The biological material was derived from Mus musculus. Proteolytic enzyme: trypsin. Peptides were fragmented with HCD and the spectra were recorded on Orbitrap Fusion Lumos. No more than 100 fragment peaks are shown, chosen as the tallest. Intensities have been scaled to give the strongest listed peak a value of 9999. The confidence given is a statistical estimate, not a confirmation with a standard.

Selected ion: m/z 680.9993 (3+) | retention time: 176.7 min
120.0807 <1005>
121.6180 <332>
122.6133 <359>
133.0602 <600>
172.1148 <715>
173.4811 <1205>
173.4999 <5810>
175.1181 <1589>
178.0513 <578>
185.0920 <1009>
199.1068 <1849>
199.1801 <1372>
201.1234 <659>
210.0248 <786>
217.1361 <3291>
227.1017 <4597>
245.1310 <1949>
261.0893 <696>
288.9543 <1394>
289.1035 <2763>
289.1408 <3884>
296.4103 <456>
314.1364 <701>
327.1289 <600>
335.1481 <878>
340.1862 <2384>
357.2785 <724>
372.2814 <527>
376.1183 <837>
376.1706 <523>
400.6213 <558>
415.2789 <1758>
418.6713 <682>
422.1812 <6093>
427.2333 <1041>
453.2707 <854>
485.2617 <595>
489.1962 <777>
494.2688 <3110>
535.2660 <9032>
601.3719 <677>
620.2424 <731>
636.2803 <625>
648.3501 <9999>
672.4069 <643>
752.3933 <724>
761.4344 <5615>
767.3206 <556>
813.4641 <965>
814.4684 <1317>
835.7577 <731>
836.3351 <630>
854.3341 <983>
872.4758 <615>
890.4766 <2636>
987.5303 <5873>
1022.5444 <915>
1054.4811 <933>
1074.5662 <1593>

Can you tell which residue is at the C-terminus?
It is arginine (R).

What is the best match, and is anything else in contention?
MLMEDFSLSPEIILSC[Carbamidomethyl]R
Reliability: very strong, 99%

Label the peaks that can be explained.
175.1181 is y1 | 335.1481 is y2 | 422.1812 is y3 | 535.2660 is y4 | 648.3501 is y5 | 761.4344 is y6 | 890.4766 is y7 | 987.5303 is y8 | 494.2688 is y8²⁺ | 1074.5662 is y9 | 245.1310 is b2 | 376.1706 is b3 | 620.2424 is b5 | 854.3341 is b7 | 485.2617 is y8-H2O²⁺ | 836.3351 is b7-H2O | 217.1361 is a2 | 185.0920 is int SP | 199.1068 is int PE-CO | 201.1234 is int SL | 227.1017 is int PE | 261.0893 is int ME | 314.1364 is int SPE | 340.1862 is int PEI | 376.1183 is int MED | 453.2707 is int PEII | 120.0807 is F immonium